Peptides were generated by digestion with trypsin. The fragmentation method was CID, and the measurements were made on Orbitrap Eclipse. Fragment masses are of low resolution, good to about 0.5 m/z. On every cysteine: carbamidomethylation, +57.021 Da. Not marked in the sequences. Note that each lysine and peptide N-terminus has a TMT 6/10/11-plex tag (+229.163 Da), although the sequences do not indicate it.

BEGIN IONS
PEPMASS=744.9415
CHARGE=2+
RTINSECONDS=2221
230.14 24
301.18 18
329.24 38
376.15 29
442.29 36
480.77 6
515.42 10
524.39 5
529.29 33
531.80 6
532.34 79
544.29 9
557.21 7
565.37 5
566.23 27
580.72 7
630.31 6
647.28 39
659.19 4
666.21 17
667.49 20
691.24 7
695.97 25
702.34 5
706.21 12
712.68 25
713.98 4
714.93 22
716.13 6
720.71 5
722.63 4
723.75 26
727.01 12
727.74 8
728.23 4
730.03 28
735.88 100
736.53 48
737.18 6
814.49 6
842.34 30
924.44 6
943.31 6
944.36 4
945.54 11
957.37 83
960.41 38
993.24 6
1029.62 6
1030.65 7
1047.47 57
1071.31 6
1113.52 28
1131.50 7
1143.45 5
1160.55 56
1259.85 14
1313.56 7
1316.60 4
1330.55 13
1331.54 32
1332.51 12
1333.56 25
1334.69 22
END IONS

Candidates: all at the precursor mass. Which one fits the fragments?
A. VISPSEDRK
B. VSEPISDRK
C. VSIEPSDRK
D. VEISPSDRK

Select A (VISPSEDRK). Looking at matched b and y ions, we get 16 for A, 11 for B, 13 for C and 10 for D.

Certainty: 99%
Assigned peaks:
- 376.15: y_1
- 532.34: y_2
- 647.28: y_3
- 960.41: y_6
- 480.77: y_6++
- 1047.47: y_7
- 524.39: y_7++
- 1160.55: y_8
- 580.72: y_8++
- 329.24: b_1
- 442.29: b_2
- 529.29: b_3
- 842.34: b_6
- 957.37: b_7
- 1113.52: b_8
- 557.21: b_8++
- 630.31: y_3-NH3
- 1143.45: y_8-NH3
- 301.18: a_1
- 814.49: a_6
- 735.88: precursor-H2O++